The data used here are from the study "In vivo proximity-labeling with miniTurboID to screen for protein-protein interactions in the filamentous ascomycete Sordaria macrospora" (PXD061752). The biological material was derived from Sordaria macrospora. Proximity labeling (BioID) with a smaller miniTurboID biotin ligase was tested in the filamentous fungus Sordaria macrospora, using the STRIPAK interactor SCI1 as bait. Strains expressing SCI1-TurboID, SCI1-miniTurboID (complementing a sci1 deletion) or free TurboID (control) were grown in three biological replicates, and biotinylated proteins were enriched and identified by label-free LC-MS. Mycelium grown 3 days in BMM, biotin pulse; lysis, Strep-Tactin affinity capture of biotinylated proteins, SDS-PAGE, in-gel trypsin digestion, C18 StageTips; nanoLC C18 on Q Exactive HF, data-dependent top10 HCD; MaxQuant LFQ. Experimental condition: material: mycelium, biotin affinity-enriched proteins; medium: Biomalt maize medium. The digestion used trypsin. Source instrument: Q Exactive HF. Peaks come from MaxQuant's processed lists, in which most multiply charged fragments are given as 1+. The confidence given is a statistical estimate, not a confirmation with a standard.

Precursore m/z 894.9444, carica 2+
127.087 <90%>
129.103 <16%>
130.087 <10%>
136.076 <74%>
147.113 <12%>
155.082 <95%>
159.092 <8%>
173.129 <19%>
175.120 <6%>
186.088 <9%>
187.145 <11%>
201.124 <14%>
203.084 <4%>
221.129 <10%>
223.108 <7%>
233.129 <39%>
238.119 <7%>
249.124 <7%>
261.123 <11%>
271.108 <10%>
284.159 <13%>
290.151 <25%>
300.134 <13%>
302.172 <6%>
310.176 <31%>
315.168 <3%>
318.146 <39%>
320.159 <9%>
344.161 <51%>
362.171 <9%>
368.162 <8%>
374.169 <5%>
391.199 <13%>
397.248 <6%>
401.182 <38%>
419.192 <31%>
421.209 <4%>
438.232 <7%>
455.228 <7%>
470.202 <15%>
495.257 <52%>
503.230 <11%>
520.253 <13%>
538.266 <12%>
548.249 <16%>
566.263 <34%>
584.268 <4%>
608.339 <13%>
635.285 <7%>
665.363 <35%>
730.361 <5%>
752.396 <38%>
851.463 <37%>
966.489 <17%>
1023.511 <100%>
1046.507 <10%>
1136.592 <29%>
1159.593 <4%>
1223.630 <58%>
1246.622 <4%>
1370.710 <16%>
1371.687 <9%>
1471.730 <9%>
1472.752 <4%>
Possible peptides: {"GPYTFSIGDVSGLGQYK": 0.99}
Chemical formula: C82H121N19O26
Monoisotopic mass: 1787.8730 Da
Precursor mass error: +0.7 ppm
Share of listed intensity explained: 86%
From protein: Ubiquitin-activating enzyme E1 1 (SMACR_01774, A0A8S9A3E3)
Protein positions: 250-266
Organism: Sordaria macrospora
Precursor neutral mass: 1787.874 Da
Order not shown by the fragments: G1-P2
Ion assignments: [(127.09, "a2"), (129.10, "y1-H2O"), (130.09, "y1-NH3"), (136.08, "immonium Y"), (147.11, "y1"), (155.08, "b2"), (173.13, "int SI-CO"), (186.09, "int GQ"), (201.12, "int SI"), (221.13, "int TF-CO"), (233.13, "int PY-CO"), (249.12, "int TF"), (261.12, "int PY"), (290.15, "a3"), (300.13, "b3-H2O"), (310.18, "y2"), (315.17, "int SGLG"), (318.15, "b3"), (344.16, "int PYT-H2O"), (362.17, "int PYT"), (391.20, "a4"), (401.18, "b4-H2O"), (419.19, "b4"), (421.21, "y3-NH3"), (438.23, "y3"), (495.26, "y4"), (538.27, "a5"), (548.25, "b5-H2O"), (566.26, "b5"), (608.34, "y5"), (635.29, "b6-H2O"), (665.36, "y6"), (752.40, "y7"), (851.46, "y8"), (966.49, "y9"), (1023.51, "y10"), (1136.59, "y11"), (1223.63, "y12"), (1370.71, "y13"), (1471.73, "y14")]